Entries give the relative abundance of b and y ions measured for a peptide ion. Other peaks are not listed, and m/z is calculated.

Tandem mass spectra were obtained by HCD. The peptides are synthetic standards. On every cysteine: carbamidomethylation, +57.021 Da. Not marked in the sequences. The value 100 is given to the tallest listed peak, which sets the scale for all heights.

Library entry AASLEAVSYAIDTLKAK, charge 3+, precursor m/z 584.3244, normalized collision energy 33
(143.081,70) = b2, (147.113,13) = y1, (218.150,17) = y2,
(230.114,38) = b3, (280.692,3) = y5++, (338.205,3) = y6++,
(343.198,3) = b4, (346.245,26) = y3, (394.747,6) = y7++,
(430.266,7) = y8++, (459.329,13) = y4, (472.240,4) = b5,
(511.798,12) = y9++, (543.277,3) = b6, (555.314,32) = y10++,
(560.377,36) = y5, (604.848,18) = y11++, (640.366,22) = y12++,
(675.404,74) = y6, (704.888,30) = y13++, (729.378,2) = b8,
(761.430,6) = y14++, (788.488,57) = y7, (804.946,10) = y15++,
(840.464,2) = y16++, (859.525,72) = y8, (1022.588,42) = y9,
(1109.620,100) = y10, (1208.688,25) = y11, (1279.726,14) = y12,
(1408.768,5) = y13

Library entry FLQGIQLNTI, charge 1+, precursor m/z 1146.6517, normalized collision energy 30
(261.160,37) = b2, (389.218,56) = b3, (446.240,100) = b4,
(559.324,75) = b5, (588.335,31) = y5, (687.382,36) = b6,
(800.466,17) = b7

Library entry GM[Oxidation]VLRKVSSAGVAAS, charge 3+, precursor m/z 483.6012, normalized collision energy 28
(106.050,100) = y1, (177.087,60) = y2, (205.064,24) = b2,
(248.124,4) = y3, (304.133,20) = b3, (351.210,2) = b6++,
(400.744,7) = b7++, (417.217,4) = b4, (444.260,3) = b8++,
(475.251,2) = y6, (523.295,7) = b10++, (551.805,52) = b11++,
(573.318,15) = b5, (601.340,82) = b12++, (622.870,72) = y13++,
(636.858,91) = b13++, (672.377,20) = b14++, (696.387,4) = y14++,
(701.413,5) = b6, (800.481,13) = b7, (887.513,6) = b8,
(1045.582,2) = b10, (1102.604,2) = b11

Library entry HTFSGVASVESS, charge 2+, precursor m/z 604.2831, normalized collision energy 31
(106.050,34) = y1, (193.082,100) = y2, (239.114,15) = b2,
(315.156,9) = b6++, (322.124,17) = y3, (350.674,12) = b7++,
(386.182,5) = b3, (394.190,19) = b8++, (443.725,2) = b9++,
(473.214,6) = b4, (508.246,3) = b10++, (530.236,15) = b5,
(629.304,47) = b6, (700.341,49) = b7, (787.373,60) = b8,
(822.384,5) = y9, (886.442,30) = b9, (1015.484,48) = b10

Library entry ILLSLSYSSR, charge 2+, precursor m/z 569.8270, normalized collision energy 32
(175.119,5) = y1, (227.175,66) = b2, (262.151,2) = y2,
(340.259,5) = b3, (349.183,3) = y3, (427.292,4) = b4,
(456.743,1) = y8++, (512.246,10) = y4, (599.278,37) = y5,
(712.362,24) = y6, (799.394,74) = y7, (912.479,100) = y8,
(1025.563,13) = y9